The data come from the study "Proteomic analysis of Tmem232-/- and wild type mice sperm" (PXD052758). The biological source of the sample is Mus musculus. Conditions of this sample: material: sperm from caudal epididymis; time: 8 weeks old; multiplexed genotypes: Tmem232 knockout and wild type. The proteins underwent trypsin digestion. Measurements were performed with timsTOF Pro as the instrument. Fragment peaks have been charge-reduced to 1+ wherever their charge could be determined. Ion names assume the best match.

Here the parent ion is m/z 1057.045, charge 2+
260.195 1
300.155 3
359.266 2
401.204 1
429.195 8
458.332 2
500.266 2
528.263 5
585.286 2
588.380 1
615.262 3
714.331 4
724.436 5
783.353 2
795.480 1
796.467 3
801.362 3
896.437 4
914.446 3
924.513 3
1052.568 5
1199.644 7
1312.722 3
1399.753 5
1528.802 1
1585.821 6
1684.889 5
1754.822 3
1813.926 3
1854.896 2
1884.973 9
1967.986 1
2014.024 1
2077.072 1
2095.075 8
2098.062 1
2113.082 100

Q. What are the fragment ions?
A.
y2	260.195
b3	300.155
y3	359.266
a4	401.204
b4	429.195
y4	458.332
b5	528.263
b6	585.286
b7	714.331
y6	724.436
b8-H2O	783.353
y7	795.480
b8	801.362
b9-H2O	896.437
b9	914.446
y8	924.513
y9	1052.568
y10	1199.644
y11	1312.722
y12	1399.753
y13	1528.802
y14	1585.821
y15	1684.889
b16	1754.822
y16	1813.926
y17	1884.973
y18	2014.024
p	2113.082

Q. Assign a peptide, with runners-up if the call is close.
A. VEAEVGESLFQEAHEVVLK
Est. probability: 99%
Other possibilities: none close

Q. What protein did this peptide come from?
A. Glutathione S-transferase theta-3 (Gstt3, Q99L20), residues 198 to 216.

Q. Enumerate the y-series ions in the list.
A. y2, y3, y4, y6, y7, y8, y9, y10, y11, y12, y13, y14, y15, y16, y17 and y18.

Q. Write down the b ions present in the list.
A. b3, b4, b5, b6, b7, b8, b9 and b16.